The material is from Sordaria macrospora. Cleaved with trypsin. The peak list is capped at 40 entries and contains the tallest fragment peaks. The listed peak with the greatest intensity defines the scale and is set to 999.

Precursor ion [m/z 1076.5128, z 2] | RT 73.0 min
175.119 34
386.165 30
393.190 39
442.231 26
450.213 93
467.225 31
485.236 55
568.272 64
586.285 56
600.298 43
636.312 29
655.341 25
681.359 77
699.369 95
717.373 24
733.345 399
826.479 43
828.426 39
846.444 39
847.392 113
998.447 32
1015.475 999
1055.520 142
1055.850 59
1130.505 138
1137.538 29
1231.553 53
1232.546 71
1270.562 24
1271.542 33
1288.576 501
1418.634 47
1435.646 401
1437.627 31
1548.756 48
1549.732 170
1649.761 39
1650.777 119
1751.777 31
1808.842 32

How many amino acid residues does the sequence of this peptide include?
21 residues long.

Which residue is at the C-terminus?
Arginine, symbol R.

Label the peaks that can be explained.
175.12 = y1 +R, 393.19 = y3 +SM, 450.21 = y4 +G, 733.35 = y6 +PW, 847.39 = y7 +N, 1015.48 = y9 +PA, 1130.51 = y10 +D, 1231.55 = y11 +T, 1288.58 = y12 +G, 1435.65 = y13 +F, 1548.76 = y14 +L, 1649.76 = y15 +T, 998.45 = y19++, 717.37 = b8, 1137.54 = b12, 1270.56 = y12-H2O, 1271.54 = y12-NH3, 1418.63 = y13-NH3, 485.24 = b6-H2O, 586.29 = b7-H2O, 699.37 = b8-H2O, 846.44 = b9-H2O, 1232.55 = y11 13C

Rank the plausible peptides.
VGTSGTTLFGTDPANPWGSMR
Assignment confidence: confident, 99%

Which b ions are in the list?
b8 and b12.